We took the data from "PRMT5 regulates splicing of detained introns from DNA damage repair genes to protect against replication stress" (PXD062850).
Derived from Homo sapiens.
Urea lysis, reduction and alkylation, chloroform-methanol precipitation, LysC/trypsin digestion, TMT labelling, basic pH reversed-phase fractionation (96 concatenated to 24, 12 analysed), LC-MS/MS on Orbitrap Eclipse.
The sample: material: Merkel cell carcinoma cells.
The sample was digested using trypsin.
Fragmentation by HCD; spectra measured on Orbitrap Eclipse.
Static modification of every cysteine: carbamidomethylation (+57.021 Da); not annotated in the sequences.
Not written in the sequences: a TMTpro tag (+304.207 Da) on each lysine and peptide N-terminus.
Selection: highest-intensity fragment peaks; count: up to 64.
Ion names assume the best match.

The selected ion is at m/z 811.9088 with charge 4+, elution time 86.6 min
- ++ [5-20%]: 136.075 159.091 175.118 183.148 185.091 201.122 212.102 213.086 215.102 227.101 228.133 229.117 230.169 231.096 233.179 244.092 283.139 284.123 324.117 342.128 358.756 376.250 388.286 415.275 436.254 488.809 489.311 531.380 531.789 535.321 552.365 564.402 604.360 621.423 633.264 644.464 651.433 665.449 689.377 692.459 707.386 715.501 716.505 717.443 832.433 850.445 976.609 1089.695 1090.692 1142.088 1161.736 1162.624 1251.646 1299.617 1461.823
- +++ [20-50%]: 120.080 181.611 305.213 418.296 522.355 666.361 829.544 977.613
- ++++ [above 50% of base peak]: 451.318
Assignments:
immonium F: 120.08
immonium W: 159.09
PDA internal: 284.12
whole tag: 305.21
PED-H2O internal: 324.12
PED internal: 342.13
b1: 436.25
y1: 451.32
b2: 535.32
y2: 564.40
y3: 621.42
PSWFD internal: 633.26
b3: 666.36
y4: 692.46
b5-H2O: 832.43
b5: 850.45
y8: 1162.62
Top hit: MVMPSWFDLMGLSPDAPEDEAGIK (90%)
Mods: only the fixed ones; Formula: C133[13C]14H228N28[15N]4O43S3; Mass error: -2.8 ppm; Taxon: Homo sapiens; Observed mass: 3243.606 Da; Order taken from the database: P4-S5, W6-A16, P17-E20